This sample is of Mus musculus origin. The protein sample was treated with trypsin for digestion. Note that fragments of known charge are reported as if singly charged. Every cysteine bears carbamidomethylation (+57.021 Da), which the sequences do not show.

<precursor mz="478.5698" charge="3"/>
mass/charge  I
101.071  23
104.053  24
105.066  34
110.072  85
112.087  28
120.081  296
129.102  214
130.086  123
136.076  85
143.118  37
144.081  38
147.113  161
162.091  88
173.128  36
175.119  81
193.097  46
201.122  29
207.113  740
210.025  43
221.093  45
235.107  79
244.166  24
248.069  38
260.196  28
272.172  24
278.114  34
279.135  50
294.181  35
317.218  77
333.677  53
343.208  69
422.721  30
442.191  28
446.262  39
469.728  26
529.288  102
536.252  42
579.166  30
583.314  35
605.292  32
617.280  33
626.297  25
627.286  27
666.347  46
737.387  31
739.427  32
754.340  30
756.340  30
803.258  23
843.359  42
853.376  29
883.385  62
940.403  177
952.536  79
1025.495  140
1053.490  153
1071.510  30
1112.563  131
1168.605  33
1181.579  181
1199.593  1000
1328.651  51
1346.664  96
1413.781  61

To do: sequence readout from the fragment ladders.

A neutral mass of 1432.688 Da follows from the precursor at m/z 478.5698 with charge 3+.

With water plus a proton (19.018) as the starting point, the y ladder from the C-terminus reads:
y1 147.113: +128.095 = K
y2 260.196: +113.083 = L/I
y3 317.218: +57.022 = G
y4 446.262: +129.044 = E
y5 583.314: +137.052 = H
y6 739.427: +156.113 = R
y8 952.536: +213.109 = a gap that fits G + R, or N + V (order open)
y9 1112.563: +160.027 = C(+57.02)
y10 1199.593: +87.030 = S
y11 1346.664: +147.071 = F
Remainder from the last y ion to MH+: 87.03 = S

What the steps support is SFSC[gap 213.109]RHEGLK; they leave the rest open. Read L as L or I.

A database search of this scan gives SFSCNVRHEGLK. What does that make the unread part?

213.109: NV, 213.111 by calculation
Calculated mass 1432.688 Da; observed 1432.688 Da.

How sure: near certain
Fragment matches: 147.113 is y1 +K, 260.196 is y2 +L, 317.218 is y3 +G, 446.262 is y4 +E, 583.314 is y5 +H, 739.427 is y6 +R, 952.536 is y8 +NV, 1112.563 is y9 +C, 1199.593 is y10 +S, 1346.664 is y11 +F, 235.107 is b2 +SF, 129.102 is y1-H2O, 130.086 is y1-NH3, 1181.579 is y10-H2O, 1328.651 is y11-H2O, 207.113 is a2, 248.069 is int. SC, 110.072 is imm. H, 112.087 is imm. R-NH3, 120.081 is imm. F